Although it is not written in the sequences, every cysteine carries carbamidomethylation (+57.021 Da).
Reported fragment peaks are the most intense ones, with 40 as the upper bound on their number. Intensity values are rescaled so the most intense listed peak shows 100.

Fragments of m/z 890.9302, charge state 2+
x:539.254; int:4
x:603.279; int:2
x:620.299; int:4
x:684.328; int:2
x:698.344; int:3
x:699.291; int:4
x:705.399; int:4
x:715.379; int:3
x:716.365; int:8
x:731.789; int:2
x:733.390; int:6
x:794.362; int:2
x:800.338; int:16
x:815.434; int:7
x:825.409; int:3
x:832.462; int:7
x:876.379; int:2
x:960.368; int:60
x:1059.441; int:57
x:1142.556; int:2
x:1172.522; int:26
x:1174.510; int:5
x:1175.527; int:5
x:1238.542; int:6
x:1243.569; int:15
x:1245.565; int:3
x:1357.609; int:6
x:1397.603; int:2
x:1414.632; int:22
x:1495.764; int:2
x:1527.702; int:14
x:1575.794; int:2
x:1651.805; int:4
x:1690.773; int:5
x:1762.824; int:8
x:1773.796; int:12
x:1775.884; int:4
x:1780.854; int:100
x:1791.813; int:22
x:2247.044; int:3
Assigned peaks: 1238.542: y10, 825.409: y14++, 794.362: b14-H2O++, 1780.854: parent
Rank 1: MKGLIDEVNQDFTNR(cit)
Reliability: 20%
Next best: MKGLIDEVNQDFTN(deam)R (10%); MKGLIDEVNQ(deam)DFTNR (5%)

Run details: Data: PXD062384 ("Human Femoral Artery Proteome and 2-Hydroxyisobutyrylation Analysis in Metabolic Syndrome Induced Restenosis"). Source organism: Homo sapiens. Enzyme: trypsin. Mass spectrometer used: timsTOF Pro. Peaks come from MaxQuant's processed lists, in which most multiply charged fragments are given as 1+.